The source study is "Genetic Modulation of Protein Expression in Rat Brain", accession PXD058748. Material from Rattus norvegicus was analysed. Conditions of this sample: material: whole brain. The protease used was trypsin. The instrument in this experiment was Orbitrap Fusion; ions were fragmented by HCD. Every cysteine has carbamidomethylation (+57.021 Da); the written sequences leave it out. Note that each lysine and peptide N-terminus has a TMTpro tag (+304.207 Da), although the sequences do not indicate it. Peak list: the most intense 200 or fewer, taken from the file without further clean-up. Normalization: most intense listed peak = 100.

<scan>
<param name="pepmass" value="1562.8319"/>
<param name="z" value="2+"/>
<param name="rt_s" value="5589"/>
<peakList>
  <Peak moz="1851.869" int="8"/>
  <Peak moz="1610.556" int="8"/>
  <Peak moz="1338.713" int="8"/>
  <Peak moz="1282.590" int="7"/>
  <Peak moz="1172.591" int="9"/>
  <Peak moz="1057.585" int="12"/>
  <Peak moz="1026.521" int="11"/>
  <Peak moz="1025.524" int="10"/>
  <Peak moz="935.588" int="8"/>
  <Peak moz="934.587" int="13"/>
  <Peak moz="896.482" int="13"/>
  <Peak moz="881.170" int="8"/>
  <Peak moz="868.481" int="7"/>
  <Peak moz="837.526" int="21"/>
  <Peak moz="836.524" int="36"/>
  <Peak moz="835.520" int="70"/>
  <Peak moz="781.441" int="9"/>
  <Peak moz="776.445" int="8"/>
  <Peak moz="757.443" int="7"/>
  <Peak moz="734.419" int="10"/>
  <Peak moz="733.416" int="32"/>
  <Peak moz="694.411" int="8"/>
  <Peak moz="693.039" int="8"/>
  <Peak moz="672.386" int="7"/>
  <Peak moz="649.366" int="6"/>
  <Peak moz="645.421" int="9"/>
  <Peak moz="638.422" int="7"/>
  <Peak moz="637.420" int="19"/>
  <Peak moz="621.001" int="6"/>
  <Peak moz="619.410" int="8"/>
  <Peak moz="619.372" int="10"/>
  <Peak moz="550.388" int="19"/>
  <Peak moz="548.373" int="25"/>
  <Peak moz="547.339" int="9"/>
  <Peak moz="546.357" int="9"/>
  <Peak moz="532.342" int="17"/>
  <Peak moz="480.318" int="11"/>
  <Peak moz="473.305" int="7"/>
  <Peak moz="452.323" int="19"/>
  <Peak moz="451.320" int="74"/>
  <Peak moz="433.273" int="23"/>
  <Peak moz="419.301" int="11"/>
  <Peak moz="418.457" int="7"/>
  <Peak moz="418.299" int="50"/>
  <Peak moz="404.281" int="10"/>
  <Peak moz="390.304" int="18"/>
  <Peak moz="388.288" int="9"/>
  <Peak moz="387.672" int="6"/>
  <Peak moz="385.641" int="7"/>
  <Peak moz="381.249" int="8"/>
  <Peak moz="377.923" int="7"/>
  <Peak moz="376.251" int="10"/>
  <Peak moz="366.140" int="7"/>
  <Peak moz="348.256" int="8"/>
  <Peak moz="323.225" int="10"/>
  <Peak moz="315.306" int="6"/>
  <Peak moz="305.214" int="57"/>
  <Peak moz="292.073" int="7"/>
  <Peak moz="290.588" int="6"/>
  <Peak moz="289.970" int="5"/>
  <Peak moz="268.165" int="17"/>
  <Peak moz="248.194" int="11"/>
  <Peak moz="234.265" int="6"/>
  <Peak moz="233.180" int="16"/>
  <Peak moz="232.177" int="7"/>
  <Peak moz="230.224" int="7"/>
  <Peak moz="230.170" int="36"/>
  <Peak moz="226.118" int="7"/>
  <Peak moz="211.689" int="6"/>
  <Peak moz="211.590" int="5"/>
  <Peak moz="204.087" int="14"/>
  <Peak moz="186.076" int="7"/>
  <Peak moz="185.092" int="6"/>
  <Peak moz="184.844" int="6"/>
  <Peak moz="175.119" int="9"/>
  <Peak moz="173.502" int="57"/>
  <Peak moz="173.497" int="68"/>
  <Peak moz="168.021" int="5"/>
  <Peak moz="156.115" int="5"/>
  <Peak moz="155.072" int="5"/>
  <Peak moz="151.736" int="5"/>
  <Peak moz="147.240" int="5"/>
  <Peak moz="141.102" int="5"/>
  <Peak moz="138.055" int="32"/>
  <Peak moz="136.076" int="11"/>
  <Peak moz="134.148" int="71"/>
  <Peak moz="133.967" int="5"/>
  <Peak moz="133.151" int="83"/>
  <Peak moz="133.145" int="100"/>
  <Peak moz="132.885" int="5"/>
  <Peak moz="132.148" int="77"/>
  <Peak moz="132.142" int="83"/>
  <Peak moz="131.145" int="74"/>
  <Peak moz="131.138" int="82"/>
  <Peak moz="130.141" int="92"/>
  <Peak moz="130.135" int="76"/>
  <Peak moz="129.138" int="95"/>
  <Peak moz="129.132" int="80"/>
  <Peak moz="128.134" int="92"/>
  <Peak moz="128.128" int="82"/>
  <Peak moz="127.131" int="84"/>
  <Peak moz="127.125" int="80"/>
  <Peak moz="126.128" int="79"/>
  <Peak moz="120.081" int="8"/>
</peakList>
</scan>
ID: INSNYEFCDTYPAVIVVPTSVK
Probability: 0.99
Alternatives: none
Formula: C130[13C]14H224N28[15N]4O42S | Calculated monoisotopic mass: 3123.6448 Da | Precursor error: +1.4 ppm | Cleavages seen: 12 of 21 | Species: Rattus norvegicus | Neutral mass: 3123.649 Da | Order not fixed by the main ion series: C8-V16, P18-T19
What each peak is: Imm-F (120.08) | tag reporter (126.13) | tag reporter (127.13) | tag reporter (127.13) | tag reporter (128.13) | tag reporter (128.13) | tag reporter (129.13) | tag reporter (129.14) | tag reporter (130.14) | tag reporter (130.14) | tag reporter (131.14) | tag reporter (131.15) | tag reporter (132.14) | tag reporter (132.15) | tag reporter (133.15) | tag reporter (133.15) | tag reporter (134.15) | Imm-Y (136.08) | PAV internal (268.17) | cleaved tag (305.21) | PAVI internal (381.25) | a(1) (390.30) | b(1) (418.30) | b(1) 13C (419.30) | y(1) (451.32) | y(1) 13C (452.32) | PAVIV internal (480.32) | b(2) (532.34) | y(2) (550.39) | b(3) (619.37) | y(3)-18 (619.41) | y(3) (637.42) | y(3) 13C (638.42) | b(4) (733.42) | b(4) 13C (734.42) | y(5) (835.52) | y(5) 13C (836.52) | y(5) 13C2 (837.53) | a(5) (868.48) | b(5) (896.48) | y(6) (934.59) | y(6) 13C (935.59) | b(6) (1025.52) | b(6) 13C (1026.52) | b(7) (1172.59)